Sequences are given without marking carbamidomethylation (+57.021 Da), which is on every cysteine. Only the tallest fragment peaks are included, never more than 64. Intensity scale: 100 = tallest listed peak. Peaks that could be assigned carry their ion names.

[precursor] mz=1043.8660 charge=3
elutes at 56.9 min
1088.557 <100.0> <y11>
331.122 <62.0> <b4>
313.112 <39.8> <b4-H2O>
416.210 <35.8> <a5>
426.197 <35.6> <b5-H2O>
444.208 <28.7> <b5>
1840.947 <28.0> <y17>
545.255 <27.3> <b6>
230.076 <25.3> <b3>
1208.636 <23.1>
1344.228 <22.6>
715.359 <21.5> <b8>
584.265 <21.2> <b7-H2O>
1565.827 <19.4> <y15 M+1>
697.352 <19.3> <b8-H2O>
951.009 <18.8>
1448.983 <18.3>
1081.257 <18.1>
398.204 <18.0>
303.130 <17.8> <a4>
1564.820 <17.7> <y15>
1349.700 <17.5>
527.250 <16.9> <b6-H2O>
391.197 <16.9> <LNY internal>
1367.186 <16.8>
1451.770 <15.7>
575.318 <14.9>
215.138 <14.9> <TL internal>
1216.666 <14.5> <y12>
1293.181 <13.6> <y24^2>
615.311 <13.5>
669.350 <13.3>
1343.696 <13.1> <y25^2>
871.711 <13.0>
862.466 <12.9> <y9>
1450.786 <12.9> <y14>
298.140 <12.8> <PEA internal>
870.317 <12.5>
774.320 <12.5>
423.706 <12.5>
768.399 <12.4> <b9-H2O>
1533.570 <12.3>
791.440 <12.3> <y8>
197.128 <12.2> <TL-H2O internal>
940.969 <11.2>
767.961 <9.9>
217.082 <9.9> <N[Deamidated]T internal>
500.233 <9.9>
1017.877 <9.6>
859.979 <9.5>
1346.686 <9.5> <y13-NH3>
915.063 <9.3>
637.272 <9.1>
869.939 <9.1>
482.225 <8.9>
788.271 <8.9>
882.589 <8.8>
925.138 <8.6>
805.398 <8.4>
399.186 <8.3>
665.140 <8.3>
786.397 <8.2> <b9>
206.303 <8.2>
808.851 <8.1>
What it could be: {"GGN[Deamidated]TLTGLALNYIFENSFKPEAGSRTGVSK": "good"}
Chemical formula: C138H217N37O46
Explained intensity: 62%
Bond coverage: 13 of 29

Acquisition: The analysed material came from Homo sapiens. Digestion was done with trypsin. Fragmentation method: HCD.